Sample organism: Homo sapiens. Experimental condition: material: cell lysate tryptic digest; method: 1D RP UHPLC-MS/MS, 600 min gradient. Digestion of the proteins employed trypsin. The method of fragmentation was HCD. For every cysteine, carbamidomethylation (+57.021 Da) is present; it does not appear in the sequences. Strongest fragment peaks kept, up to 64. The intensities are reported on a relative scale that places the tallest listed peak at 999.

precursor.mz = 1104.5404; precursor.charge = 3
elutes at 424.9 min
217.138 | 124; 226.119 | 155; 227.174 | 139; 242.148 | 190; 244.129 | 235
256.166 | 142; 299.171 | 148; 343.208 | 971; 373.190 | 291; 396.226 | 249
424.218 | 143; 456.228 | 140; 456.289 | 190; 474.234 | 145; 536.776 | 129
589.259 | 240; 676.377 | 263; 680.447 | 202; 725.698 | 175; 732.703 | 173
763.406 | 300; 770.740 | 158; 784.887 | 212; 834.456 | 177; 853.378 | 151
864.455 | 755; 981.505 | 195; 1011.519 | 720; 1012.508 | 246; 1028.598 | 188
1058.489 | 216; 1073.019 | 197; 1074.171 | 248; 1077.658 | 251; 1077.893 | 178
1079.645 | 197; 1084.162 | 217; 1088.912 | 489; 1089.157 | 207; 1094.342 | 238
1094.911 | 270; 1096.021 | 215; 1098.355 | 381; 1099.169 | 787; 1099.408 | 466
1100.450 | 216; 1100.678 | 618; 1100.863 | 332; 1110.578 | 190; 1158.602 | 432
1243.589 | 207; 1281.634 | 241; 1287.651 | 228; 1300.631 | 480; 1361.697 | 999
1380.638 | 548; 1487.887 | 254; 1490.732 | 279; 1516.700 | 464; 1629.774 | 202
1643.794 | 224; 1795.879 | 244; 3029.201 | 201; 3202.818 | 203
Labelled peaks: 343.208 y3+ | 456.289 y4+ | 676.377 y6+ | 763.406 y7+ | 864.455 y8+ | 1011.519 y9+ | 1158.602 y10+ | 1287.651 y11+ | 1516.700 y13+ | 1629.774 y14+ | 1361.697 y24++ | 373.190 b3+ | 474.234 b4+ | 589.259 b5+ | 784.887 b14++ | 1012.508 b18++ | 424.218 y8-NH3++ | 456.228 b4-H2O+ | 217.138 a2+
Peptide call: MLQTDPTARPTINELLNDEFFTSGYIPAR as its M+1 isotope, probable, 90%
Modified residues: none
Formula: C147H228N38O47S
Share of listed intensity explained: 38%
Cleavages seen: 14 of 28
Neutral mass: 3310.599 Da (M+1 peak)